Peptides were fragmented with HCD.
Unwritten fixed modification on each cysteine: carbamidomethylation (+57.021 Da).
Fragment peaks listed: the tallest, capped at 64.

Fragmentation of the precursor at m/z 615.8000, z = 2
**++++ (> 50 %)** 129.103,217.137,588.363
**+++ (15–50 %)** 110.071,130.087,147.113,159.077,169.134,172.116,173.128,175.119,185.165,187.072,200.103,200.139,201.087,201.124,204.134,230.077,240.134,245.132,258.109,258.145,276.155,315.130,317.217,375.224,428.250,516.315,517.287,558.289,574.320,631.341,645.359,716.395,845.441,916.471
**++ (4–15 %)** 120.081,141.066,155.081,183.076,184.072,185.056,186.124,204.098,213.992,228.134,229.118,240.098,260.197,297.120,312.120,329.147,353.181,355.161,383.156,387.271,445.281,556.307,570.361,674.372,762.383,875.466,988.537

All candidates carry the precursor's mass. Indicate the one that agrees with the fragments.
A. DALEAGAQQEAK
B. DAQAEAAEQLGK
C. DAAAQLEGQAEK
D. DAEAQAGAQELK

Option: B; peptide: DAQAEAAEQLGK.

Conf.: 0.99
Peaks accounted for:
129.103  y1-H2O
130.087  y1-NH3
147.113  y1
159.077  a2
186.124  y2-H2O
187.072  b2
204.134  y2
297.120  b3-H2O
315.130  b3
317.217  y3
329.147  internal QAE
428.250  y4-NH3
445.281  y4
556.307  y5-H2O
558.289  y11^2
574.320  y5
645.359  y6
716.395  y7
845.441  y8
916.471  y9